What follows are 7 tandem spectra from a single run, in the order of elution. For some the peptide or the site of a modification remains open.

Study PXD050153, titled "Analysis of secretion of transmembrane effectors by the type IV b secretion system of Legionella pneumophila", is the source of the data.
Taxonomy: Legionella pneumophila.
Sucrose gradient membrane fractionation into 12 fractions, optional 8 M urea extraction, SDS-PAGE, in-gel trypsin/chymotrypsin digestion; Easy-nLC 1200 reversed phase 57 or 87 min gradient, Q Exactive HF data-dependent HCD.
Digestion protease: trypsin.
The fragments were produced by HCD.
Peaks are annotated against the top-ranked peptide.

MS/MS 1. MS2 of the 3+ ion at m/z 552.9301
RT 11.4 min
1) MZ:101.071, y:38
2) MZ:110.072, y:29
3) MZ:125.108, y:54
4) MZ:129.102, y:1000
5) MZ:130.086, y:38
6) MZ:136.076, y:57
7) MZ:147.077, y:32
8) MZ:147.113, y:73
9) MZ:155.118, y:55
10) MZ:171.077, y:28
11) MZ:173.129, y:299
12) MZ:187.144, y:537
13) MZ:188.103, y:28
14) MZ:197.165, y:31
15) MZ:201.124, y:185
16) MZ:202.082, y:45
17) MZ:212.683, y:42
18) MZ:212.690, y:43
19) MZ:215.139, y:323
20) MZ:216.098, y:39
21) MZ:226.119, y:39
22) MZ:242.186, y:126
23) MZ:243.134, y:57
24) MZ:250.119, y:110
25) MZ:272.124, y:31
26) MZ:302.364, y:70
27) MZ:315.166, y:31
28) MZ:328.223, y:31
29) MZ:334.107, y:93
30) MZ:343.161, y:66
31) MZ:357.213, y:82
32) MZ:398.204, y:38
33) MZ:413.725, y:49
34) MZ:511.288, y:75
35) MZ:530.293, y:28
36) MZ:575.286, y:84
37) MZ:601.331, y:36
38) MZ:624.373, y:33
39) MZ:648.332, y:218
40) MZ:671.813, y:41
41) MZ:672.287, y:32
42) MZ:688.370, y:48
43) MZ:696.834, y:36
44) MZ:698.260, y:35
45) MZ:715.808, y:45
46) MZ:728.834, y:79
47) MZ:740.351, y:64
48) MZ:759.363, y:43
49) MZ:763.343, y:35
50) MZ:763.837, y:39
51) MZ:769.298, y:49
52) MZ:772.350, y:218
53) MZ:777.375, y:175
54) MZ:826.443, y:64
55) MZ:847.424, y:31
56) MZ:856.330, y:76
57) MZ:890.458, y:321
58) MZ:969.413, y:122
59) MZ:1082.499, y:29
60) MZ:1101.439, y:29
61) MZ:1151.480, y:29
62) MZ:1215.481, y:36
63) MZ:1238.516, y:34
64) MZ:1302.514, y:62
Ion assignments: none made
Match: no confident match

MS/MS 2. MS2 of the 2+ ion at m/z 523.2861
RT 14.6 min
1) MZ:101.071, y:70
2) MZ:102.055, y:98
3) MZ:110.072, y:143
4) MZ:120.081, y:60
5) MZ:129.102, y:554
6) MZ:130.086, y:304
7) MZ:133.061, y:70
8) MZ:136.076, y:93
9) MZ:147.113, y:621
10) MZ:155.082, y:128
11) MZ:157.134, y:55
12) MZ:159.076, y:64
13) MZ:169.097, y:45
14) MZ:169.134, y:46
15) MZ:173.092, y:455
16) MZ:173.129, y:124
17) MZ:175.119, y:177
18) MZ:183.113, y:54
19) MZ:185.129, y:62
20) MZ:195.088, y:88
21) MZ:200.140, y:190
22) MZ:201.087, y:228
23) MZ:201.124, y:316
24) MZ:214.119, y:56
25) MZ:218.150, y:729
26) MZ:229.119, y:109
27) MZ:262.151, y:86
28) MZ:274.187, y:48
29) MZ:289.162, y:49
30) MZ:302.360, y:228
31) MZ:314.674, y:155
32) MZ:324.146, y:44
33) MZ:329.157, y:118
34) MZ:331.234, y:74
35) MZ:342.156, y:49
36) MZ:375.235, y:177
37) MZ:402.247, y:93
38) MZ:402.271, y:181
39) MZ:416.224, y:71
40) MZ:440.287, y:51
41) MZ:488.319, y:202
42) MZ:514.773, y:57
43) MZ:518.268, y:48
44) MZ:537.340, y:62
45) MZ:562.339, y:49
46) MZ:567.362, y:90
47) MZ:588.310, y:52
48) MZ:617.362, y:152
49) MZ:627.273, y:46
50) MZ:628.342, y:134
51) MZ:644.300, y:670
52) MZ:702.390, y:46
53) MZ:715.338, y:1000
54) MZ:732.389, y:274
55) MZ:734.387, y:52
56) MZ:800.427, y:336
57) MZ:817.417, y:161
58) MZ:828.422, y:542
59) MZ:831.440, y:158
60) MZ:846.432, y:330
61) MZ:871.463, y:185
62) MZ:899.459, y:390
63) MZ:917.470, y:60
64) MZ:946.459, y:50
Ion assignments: 147.113 [y1 +K]; 218.150 [y2 +A]; 331.234 [y3 +I]; 402.271 [y4 +A]; 329.157 [b3 +RGD]; 644.300 [b6 +SLD]; 715.338 [b7 +A]; 828.422 [b8 +I]; 899.459 [b9 +A]; 129.102 [y1-H2O]; 130.086 [y1-NH3]; 200.140 [y2-H2O]; 201.124 [y2-NH3]; 627.273 [b6-NH3]; 800.427 [a8]; 871.463 [a9]; 514.773 [prec-NH3^2+]; 157.134 [AI-CO internal]; 185.129 [AI internal]; 229.119 [LD internal]
Match: RGDSLDAIAK (0.95)
Mods: none; Formula: C43H76N14O16; Monoisotopic mass: 1044.5564 Da

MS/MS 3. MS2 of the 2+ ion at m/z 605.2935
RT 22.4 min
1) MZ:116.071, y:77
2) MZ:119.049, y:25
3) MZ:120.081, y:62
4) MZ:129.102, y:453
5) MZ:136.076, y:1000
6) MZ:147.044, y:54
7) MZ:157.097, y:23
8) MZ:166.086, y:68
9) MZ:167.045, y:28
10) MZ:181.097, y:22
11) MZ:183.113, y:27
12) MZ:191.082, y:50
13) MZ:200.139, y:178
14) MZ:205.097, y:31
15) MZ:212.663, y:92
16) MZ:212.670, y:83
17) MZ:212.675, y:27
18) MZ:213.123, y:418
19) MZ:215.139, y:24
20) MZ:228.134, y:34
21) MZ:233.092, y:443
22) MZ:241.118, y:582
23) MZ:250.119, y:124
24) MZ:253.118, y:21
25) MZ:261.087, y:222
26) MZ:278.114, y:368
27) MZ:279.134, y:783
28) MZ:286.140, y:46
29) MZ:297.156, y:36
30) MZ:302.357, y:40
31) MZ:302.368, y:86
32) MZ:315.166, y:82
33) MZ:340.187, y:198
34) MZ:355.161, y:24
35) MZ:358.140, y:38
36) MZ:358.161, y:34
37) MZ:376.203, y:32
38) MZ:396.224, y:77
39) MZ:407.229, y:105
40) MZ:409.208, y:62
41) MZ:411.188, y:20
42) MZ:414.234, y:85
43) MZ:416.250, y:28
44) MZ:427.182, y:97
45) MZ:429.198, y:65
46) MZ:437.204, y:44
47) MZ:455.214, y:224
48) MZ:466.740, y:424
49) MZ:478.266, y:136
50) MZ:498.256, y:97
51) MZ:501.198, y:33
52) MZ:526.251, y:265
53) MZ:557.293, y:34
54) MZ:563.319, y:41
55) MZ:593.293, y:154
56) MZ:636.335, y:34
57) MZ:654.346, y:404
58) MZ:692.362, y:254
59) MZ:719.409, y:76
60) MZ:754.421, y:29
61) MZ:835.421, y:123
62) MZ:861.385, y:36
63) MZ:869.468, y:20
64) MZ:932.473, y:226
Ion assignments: none made
Match: no reliable match

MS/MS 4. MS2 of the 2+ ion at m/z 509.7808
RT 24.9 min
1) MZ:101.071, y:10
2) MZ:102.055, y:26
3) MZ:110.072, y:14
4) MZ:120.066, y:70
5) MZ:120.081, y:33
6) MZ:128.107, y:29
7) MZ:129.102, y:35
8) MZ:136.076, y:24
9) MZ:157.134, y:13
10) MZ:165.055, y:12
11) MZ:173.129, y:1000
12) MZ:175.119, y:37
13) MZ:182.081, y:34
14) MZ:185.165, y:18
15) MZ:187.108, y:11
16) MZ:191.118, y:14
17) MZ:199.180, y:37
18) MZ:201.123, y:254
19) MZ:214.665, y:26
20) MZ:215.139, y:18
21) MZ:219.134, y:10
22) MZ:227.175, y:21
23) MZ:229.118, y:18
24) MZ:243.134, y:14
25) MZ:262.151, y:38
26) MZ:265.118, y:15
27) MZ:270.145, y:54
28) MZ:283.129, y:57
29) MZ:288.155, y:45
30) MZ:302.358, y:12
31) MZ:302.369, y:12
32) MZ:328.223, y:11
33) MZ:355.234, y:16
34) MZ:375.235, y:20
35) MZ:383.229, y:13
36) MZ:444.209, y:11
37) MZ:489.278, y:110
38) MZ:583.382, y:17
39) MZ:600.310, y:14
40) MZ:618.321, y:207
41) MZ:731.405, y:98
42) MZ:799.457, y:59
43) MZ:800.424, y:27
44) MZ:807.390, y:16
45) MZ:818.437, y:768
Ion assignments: 175.119 [y1 +R]; 262.151 [y2 +S]; 375.235 [y3 +I]; 489.278 [y4 +N]; 618.321 [y5 +E]; 731.405 [y6 +L]; 818.437 [y7 +S]; 201.123 [b2 +SI]; 288.155 [b3 +S]; 600.310 [y5-H2O]; 800.424 [y7-H2O]; 270.145 [b3-H2O]; 383.229 [b4-H2O]; 173.129 [a2]; 215.139 [LE-CO internal]; 243.134 [LE internal]; 444.209 [SLEN internal]; 102.055 [E immonium]
Match: SISLENISR (0.99)
Mods: none; Formula: C42H75N13O16; Monoisotopic mass: 1017.5455 Da

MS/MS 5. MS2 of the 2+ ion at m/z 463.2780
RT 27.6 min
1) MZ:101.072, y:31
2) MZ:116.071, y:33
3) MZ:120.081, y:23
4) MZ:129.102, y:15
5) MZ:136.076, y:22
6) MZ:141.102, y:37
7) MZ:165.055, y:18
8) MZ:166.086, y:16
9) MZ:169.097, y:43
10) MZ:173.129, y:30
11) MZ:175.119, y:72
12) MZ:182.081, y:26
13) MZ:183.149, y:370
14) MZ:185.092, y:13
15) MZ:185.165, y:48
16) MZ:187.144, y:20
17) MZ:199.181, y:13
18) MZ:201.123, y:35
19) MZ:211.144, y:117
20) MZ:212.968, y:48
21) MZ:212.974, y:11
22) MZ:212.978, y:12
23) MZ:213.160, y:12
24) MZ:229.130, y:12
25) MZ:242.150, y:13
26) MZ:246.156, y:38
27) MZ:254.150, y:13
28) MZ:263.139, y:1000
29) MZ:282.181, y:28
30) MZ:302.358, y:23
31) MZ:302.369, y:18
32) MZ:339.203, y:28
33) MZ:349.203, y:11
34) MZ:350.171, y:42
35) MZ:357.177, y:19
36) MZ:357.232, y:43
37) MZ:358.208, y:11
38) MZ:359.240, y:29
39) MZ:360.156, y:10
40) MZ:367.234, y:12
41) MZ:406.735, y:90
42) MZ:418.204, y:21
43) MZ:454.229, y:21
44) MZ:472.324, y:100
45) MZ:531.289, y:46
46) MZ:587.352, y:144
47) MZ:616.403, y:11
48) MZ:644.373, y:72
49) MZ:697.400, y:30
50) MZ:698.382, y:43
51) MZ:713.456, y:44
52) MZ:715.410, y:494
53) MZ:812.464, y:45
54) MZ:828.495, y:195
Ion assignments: 175.119 [y1 +R]; 418.204 [y3 +NE]; 531.289 [y4 +L]; 644.373 [y5 +L]; 715.410 [y6 +A]; 358.208 [y6^2+]; 812.464 [y7 +P]; 406.735 [y7^2+]; 211.144 [b2 +LP]; 282.181 [b3 +A]; 697.400 [y6-H2O]; 698.382 [y6-NH3]; 349.203 [y6-H2O^2+]; 183.149 [a2]; 357.177 [LNE internal]
Match: LPALLNER (0.95)
Mods: none; Formula: C41H72N12O12; Monoisotopic mass: 924.5393 Da; Protein match: tRNA-2-methylthio-N(6)-dimethylallyladenosine synthase (miaB, Q5ZVV6)
Apparently also in the isolation window: PLQDLIAR, 2+, precursor 463.28. Ions: 246.156 [y2]; 339.203 [b3]; 359.240 [y3]; 454.229 [b4]; 472.324 [y4]; 587.352 [y5]; 828.495 [y7]

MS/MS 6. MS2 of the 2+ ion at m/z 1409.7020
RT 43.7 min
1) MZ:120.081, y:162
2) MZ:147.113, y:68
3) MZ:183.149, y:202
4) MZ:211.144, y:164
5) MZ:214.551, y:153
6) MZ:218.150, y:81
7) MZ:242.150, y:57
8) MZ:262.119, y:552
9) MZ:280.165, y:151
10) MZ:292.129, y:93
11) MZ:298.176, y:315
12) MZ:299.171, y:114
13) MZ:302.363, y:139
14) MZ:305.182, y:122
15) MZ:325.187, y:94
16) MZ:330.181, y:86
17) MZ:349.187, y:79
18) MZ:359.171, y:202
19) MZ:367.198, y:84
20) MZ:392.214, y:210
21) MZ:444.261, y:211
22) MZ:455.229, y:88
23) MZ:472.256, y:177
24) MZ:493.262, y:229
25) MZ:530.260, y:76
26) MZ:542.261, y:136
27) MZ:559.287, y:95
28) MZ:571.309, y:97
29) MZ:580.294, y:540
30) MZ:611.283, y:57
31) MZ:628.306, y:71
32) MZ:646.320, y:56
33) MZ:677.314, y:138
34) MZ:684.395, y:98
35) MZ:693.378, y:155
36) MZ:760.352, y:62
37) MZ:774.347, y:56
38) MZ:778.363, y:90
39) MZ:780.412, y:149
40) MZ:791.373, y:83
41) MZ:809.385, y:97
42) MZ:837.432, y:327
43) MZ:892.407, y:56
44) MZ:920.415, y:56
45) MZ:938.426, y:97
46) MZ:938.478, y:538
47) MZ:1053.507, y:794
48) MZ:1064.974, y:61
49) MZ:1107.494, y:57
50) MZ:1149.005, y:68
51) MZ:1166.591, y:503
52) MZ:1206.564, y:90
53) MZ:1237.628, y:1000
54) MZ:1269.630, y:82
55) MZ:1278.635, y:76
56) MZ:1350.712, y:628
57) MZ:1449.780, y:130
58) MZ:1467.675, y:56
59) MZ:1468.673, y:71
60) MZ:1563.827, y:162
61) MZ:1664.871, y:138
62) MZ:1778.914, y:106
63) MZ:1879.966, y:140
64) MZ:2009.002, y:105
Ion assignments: none made
Match: none found

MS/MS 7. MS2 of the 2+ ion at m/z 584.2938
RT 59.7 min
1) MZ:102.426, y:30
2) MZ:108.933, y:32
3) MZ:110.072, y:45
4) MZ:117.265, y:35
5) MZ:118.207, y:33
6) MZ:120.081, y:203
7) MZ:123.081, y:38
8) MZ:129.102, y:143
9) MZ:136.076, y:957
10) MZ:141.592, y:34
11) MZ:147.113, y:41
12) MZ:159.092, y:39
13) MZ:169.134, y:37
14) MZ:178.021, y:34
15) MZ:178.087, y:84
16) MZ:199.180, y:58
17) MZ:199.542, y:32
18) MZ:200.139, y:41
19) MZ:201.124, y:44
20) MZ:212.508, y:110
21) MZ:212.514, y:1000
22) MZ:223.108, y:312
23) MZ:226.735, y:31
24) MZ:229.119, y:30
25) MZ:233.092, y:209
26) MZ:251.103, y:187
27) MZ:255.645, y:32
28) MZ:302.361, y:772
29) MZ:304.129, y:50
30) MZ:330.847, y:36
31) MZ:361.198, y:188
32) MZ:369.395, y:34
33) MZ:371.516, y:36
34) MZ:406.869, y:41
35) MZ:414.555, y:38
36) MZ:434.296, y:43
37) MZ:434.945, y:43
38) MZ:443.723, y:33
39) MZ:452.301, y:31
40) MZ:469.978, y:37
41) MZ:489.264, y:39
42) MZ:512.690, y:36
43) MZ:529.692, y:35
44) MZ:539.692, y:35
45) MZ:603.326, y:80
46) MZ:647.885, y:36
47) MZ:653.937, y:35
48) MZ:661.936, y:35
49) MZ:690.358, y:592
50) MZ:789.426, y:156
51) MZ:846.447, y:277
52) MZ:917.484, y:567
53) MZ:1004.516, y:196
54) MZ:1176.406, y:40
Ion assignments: 361.198 [y2 +WR]; 603.326 [y4 +LE]; 690.358 [y5 +S]; 789.426 [y6 +V]; 846.447 [y7 +G]; 917.484 [y8 +A]; 1004.516 [y9 +S]; 251.103 [b2 +YS]; 233.092 [b2-H2O]; 304.129 [b3-H2O]; 223.108 [a2]; 201.124 [SL internal]; 136.076 [Y immonium]; 159.092 [W immonium]
Match: YSAGVSLEWR (0.99)
Mods: none; Formula: C53H78N14O16; Monoisotopic mass: 1166.5720 Da